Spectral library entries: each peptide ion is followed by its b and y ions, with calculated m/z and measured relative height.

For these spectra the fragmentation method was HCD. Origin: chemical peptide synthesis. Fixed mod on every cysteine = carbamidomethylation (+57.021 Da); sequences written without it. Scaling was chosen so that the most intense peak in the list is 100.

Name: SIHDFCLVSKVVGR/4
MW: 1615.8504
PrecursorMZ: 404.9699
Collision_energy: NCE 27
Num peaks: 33
175.119 5 y1
201.123 1 b2
215.642 1 y4++
227.108 2 b4++
232.140 24 y2
248.829 4 y7+++
279.690 21 y5++
286.524 2 y8+++
300.642 4 b5++
323.206 77 y6++
331.209 57 y3
338.182 8 b3
339.867 2 y9+++
372.740 100 y7++
380.658 9 b6++
388.890 2 y10+++
429.282 65 y8++
430.277 85 y4
453.209 43 b4
472.919 22 y12+++
509.297 16 y9++
510.613 3 y13+++
558.372 28 y5
582.832 2 y10++
600.278 30 b5
640.345 7 y11++
645.404 75 y6
744.473 9 y7
760.308 38 b6
857.557 1 y8
873.392 9 b7
972.461 2 b8
1059.493 1 b9

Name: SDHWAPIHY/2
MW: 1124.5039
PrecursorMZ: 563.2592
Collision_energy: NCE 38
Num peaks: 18
182.081 3 y1
203.066 1 b2
299.124 1 b5++
319.140 100 y2
340.125 80 b3
347.651 5 b6++
432.224 5 y3
462.230 4 y7++
472.722 1 b8++
519.743 1 y8++
526.204 30 b4
529.277 20 y4
597.242 51 b5
600.314 13 y5
694.294 15 b6
786.393 5 y6
807.378 7 b7
923.452 1 y7

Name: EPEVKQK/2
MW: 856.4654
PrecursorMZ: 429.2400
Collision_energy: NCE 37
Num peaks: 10
147.113 81 y1
227.103 30 b2
275.171 90 y2
364.719 34 y6++
403.266 100 y3
502.335 55 y4
583.309 6 b5
631.377 56 y5
711.367 9 b6
728.430 6 y6

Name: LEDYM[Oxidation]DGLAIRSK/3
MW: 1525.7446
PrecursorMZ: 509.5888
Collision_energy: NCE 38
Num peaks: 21
147.113 6 y1
234.145 8 y2
243.134 19 b2
287.687 5 y5++
344.229 1 y6++
358.161 11 b3
372.740 4 y7++
390.246 26 y3
430.253 3 y8++
503.330 36 y4
503.771 11 y9++
521.224 4 b4
574.367 100 y5
585.303 9 y10++
642.816 7 y11++
668.260 2 b5
687.451 23 y6
707.338 1 y12++
744.473 64 y7
859.500 56 y8
1006.535 8 y9

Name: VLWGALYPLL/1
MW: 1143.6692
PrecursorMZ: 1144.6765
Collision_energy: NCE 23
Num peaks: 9
342.239 12 y3
505.302 22 y4
527.298 10 b5
640.382 38 b6
746.445 4 y7
803.445 100 b7
900.498 17 b8
932.524 6 y8
1013.582 20 b9

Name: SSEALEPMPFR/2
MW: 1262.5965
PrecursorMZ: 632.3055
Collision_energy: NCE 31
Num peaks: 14
175.071 7 b2
175.119 9 y1
304.114 12 b3
324.170 3 y5++
375.151 17 b4
419.240 11 y3
488.235 4 b5
550.281 2 y4
617.278 1 b6
647.333 100 y5
776.376 34 y6
889.460 29 y7
960.497 18 y8
1089.540 5 y9

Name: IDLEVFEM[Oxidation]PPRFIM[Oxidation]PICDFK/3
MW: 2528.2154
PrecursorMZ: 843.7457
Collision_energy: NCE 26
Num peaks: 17
147.113 6 y1
229.118 23 b2
294.181 18 y2
342.202 24 b3
471.245 28 b4
570.313 14 b5
720.362 3 y11++
768.889 46 y12++
779.376 10 y6
802.413 12 b13++
842.406 17 y13++
906.928 33 y14++
980.462 100 y15++
1029.996 60 y16++
1094.517 32 y17++
1151.059 14 y18++
1208.573 9 y19++

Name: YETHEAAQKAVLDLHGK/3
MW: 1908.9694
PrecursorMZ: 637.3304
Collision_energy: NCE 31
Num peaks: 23
147.113 100 y1
204.134 52 y2
293.113 44 b2
341.193 41 y3
394.161 11 b3
454.277 36 y4
565.267 44 b10++
569.304 24 y5
614.801 26 b11++
625.864 15 y12++
660.262 17 b5
682.388 53 y6
690.386 12 y13++
728.857 20 b13++
731.299 27 b6
758.915 18 y14++
781.457 55 y7
785.399 10 b14++
802.337 31 b7
809.439 46 y15++
852.494 66 y8
930.395 40 b8
1058.490 11 b9